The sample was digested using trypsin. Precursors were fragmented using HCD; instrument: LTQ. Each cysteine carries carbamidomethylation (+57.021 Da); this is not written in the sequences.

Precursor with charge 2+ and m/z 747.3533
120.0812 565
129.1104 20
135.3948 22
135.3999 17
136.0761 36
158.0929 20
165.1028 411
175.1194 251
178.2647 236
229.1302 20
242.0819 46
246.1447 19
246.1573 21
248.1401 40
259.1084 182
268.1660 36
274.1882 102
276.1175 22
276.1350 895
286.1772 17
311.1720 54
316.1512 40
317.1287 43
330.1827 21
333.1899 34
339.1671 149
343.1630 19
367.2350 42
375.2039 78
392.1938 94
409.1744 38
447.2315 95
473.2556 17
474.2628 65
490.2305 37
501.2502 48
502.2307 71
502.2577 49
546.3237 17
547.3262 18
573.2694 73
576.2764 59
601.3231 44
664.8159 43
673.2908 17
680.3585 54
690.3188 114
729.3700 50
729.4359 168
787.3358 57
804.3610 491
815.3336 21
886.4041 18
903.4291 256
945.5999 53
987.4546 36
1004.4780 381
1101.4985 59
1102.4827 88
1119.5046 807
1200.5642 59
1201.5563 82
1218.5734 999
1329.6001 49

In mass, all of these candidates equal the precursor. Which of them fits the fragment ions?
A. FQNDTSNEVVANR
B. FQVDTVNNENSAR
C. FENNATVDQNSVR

B, namely FQVDTVNNENSAR.

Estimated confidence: 0.99
Fragment assignments:
120.08 immonium F
158.09 y1-NH3
175.12 y1
229.13 y2-NH3
246.16 y2
248.14 a2
259.11 b2-NH3
276.14 b2
316.15 int VDT
333.19 y3
343.16 int QVD
375.20 b3
447.23 y4
490.23 b4
573.27 b5-H2O
576.28 y5
664.82 y12-H2O++
673.29 y6-NH3
690.32 y6
787.34 y7-NH3
804.36 y7
886.40 y8-NH3
903.43 y8
987.45 y9-NH3
1004.48 y9
1101.50 y10-H2O
1102.48 y10-NH3
1119.50 y10
1200.56 y11-H2O
1201.56 y11-NH3
1218.57 y11
1329.60 y12-NH3